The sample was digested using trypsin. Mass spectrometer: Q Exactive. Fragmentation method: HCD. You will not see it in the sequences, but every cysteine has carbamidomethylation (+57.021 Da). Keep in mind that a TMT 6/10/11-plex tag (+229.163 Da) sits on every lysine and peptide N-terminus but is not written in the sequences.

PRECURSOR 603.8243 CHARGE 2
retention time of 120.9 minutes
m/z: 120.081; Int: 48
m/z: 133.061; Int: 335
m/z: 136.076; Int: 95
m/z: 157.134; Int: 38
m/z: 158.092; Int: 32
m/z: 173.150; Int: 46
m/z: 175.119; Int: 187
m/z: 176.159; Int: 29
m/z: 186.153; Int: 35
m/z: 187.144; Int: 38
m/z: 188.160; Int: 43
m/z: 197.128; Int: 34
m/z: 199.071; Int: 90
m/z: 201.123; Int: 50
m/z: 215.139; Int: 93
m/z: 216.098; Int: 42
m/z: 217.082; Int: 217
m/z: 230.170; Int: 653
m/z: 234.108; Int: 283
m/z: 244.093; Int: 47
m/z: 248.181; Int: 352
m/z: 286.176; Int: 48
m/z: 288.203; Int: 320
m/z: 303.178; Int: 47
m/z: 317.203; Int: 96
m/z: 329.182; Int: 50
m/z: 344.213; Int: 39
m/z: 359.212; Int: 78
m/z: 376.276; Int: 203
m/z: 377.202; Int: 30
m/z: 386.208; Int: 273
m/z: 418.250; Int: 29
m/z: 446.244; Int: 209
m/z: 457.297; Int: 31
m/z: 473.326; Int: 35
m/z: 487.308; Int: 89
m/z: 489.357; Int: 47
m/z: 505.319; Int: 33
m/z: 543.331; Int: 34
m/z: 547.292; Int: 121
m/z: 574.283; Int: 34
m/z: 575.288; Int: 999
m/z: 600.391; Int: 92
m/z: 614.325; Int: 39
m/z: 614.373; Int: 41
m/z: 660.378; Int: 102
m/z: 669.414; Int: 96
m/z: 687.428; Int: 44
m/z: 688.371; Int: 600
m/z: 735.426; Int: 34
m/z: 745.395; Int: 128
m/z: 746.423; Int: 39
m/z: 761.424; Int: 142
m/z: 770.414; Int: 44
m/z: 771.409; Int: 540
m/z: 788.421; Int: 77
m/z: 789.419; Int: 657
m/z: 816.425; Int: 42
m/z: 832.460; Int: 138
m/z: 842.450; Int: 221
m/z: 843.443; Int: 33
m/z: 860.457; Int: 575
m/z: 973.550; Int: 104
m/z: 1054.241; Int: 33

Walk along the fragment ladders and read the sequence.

The neutral mass of the precursor (m/z 603.8243, 2+) is 1205.634 Da.

b series, N-terminal residue first, counted from a proton (1.007):
b1 317.203: +316.196 = S with the terminal +229.16
b2 446.244: +129.041 = E
b3 575.288: +129.044 = E
b4 688.371: +113.083 = L/I
b5 789.419: +101.048 = T
b6 860.457: +71.038 = A
Spacing between the final b ion and MH+ minus water: 328.17 = a gap of unknown composition

Sequence with mass gaps: SEELTA(328.17 Da). L = Leu or Ile.

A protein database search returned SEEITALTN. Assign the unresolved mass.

328.17 = LTN (calculated 328.175)
The peptide's calculated mass is 1205.634 Da.

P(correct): 99%
Annotated peaks:
m/z 133.06: y1
m/z 234.11: y2
m/z 317.20: b1
m/z 446.24: b2
m/z 575.29: b3
m/z 688.37: b4
m/z 789.42: b5
m/z 860.46: b6
m/z 216.10: y2-H2O
m/z 217.08: y2-NH3
m/z 329.18: y3-H2O
m/z 771.41: b5-H2O
m/z 842.45: b6-H2O
m/z 418.25: a2
m/z 547.29: a3
m/z 660.38: a4
m/z 761.42: a5
m/z 832.46: a6
m/z 187.14: internal-IT-CO
m/z 197.13: internal-IT-H2O
m/z 215.14: internal-IT
m/z 286.18: internal-ITA
m/z 230.17: whole tag